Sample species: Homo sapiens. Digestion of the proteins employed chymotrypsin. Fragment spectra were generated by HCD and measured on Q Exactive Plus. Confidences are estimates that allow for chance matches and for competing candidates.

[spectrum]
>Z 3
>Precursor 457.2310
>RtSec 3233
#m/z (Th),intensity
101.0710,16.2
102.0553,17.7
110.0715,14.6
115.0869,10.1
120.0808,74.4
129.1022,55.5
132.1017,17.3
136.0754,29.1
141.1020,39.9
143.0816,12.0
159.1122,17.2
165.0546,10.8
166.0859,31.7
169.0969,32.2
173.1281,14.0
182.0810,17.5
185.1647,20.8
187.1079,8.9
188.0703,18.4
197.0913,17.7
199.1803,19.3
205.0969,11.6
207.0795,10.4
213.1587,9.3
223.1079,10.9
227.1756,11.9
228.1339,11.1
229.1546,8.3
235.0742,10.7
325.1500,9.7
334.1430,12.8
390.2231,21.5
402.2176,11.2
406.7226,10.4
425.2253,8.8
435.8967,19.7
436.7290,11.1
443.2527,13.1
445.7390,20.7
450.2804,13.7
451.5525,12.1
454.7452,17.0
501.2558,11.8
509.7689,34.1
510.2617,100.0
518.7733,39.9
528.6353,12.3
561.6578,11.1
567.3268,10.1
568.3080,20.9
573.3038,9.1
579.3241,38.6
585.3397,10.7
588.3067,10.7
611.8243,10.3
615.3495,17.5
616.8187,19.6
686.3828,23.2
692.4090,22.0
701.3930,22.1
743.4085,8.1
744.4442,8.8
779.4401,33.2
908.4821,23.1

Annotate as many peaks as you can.
510.2617 [y8-NH3++] | 120.0808 [F immonium] | 518.7733 [y8++] | 579.3241 [y4] | 509.7689 [y8-H2O++] | 779.4401 [y6] | 169.0969 [internal-SV-H2O] | 166.0859 [y1] | 908.4821 [y7] | 692.4090 [y5] | 390.2231 [y6++] | 568.3080 [y9++] | 445.7390 [y7-H2O++] | 435.8967 [prec-CH4SO+++] | 102.0553 [E immonium] | 159.1122 [internal-SV-CO] | 454.7452 [y7++] | 101.0710 [Q immonium] | 450.2804 [y3] | 334.1430 [b3] | 451.5525 [prec-NH3+++] | 228.1339 [internal-VQ] | 235.0742 [b2] | 207.0795 [a2] | 611.8243 [y10++] | 187.1079 [internal-SV]

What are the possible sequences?
M[+15.9949]SVQESLERKF (99%)

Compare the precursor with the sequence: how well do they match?
The calculated value is m/z 457.2309, and the resulting error is +0.3 ppm.

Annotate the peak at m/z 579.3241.
m/z: 579.3241 | Ion: y4 | Description: the last 4 residues (ERKF), charge 1+

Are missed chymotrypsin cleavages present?
Missed cleavages: 1; C-terminal to L7.

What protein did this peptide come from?
Glutamate dehydrogenase 1, mitochondrial (GLUD1, P00367), residues 468 to 478.